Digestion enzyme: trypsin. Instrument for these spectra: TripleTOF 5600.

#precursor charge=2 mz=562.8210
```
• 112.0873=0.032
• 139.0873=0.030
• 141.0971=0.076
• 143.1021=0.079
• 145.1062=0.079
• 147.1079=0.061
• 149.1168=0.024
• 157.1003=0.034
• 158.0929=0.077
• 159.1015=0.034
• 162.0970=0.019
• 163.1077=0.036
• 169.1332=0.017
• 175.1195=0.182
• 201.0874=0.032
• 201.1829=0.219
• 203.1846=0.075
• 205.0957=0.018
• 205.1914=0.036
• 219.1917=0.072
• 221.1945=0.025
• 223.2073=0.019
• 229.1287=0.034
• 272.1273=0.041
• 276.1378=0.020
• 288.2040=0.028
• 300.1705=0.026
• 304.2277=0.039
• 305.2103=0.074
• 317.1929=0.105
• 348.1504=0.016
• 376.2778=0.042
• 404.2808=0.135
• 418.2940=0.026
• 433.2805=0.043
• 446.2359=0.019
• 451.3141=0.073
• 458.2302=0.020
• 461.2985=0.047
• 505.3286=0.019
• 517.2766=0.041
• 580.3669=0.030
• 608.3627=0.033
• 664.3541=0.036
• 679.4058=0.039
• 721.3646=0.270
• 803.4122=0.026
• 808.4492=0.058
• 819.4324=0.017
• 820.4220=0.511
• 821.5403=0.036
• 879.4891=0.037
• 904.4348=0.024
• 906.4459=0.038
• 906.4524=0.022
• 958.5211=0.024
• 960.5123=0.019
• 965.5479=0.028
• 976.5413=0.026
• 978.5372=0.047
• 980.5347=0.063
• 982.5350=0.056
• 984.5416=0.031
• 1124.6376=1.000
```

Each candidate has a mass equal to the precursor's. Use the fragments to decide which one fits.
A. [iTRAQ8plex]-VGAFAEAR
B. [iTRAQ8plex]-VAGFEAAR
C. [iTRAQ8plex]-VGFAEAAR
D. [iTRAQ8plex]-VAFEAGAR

Answer: C
Matched b and y fragment ions: 8 for A, 8 for B, 12 for C and 4 for D.

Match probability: 99%
Annotation: y1+ = 175.1195 | y3+ = 317.1929 | y4+ = 446.2359 | y5+ = 517.2766 | y6+ = 664.3541 | y7+ = 721.3646 | b1+ = 404.2808 | b2+ = 461.2985 | b3+ = 608.3627 | b4+ = 679.4058 | b5+ = 808.4492 | b6+ = 879.4891 | y1-NH3+ = 158.0929 | y2-NH3+ = 229.1287 | y3-NH3+ = 300.1705 | a3+ = 580.3669 | precursor+ = 1124.6376 | imm R-NH3 = 112.0873 | intact tag = 305.2103